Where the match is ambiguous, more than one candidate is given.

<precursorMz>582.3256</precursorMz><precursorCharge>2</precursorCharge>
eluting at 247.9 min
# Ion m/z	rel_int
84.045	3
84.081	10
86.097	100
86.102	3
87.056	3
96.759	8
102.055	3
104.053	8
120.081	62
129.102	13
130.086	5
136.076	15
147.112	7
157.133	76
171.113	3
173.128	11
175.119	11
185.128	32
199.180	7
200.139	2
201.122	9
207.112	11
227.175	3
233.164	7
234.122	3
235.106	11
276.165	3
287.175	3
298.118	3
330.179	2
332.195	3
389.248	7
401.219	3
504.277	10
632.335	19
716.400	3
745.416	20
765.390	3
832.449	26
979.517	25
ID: AIFSLQDLTR, probability 0.99
Mods: none; Molecular formula: C52H86N14O16; Explained intensity: 80%; Cleavages seen: 8 of 9; Measured neutral mass: 1162.637 Da; Residues whose order the peaks leave open: A1-I2
Fragment matches: 86.097 immonium L/I, 157.133 a2, 120.081 immonium F, 185.128 b2, 832.449 y7, 979.517 y8, 745.416 y6, 632.335 y5, 235.106 internal FS, 173.128 internal SL-28, 175.119 y1, 207.112 internal FS-28, 504.277 y4, 201.122 internal SL, 389.248 y3, 401.219 b4-18, 84.045 immonium Q-17, 332.195 b3, 276.165 y2

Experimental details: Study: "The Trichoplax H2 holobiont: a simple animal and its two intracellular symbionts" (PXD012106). Sampled organism(s): Trichoplax sp. H2. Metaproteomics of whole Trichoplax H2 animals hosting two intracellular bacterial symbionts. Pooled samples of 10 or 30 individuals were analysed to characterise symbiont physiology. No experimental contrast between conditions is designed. Conditions of this sample: material: whole animals. Proteolysis: trypsin. Data were collected with HCD fragmentation on Q Exactive.